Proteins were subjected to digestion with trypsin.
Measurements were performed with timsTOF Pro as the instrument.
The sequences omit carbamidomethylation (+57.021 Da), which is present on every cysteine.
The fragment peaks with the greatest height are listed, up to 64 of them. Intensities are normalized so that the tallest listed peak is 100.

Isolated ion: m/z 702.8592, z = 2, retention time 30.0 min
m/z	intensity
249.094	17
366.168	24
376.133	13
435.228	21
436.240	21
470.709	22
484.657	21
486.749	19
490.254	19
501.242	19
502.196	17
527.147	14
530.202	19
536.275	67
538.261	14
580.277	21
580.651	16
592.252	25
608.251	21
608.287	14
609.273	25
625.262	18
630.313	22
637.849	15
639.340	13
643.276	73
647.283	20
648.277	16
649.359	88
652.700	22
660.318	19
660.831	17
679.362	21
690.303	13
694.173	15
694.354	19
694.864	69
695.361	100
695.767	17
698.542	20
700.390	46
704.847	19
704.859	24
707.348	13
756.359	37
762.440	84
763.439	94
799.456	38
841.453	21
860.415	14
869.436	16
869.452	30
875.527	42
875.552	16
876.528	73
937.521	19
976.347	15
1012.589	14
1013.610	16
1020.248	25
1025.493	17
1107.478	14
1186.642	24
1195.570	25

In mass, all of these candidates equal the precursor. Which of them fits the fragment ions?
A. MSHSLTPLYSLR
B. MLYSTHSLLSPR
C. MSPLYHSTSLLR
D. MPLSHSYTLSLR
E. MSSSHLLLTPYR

E

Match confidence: firm, 99%
Fragment annotation:
| m/z | ion |
|---|---|
| 435.228 | y3 |
| 536.275 | y4 |
| 649.359 | y5 |
| 762.440 | y6 |
| 875.527 | y7 |
| 1012.589 | y8 |
| 1186.642 | y10 |
| 530.202 | b5 |
| 643.276 | b6 |
| 756.359 | b7 |
| 869.452 | b8 |
| 625.262 | b6-H2O |
| 841.453 | a8 |
| 694.354 | precursor-NH3(2+) |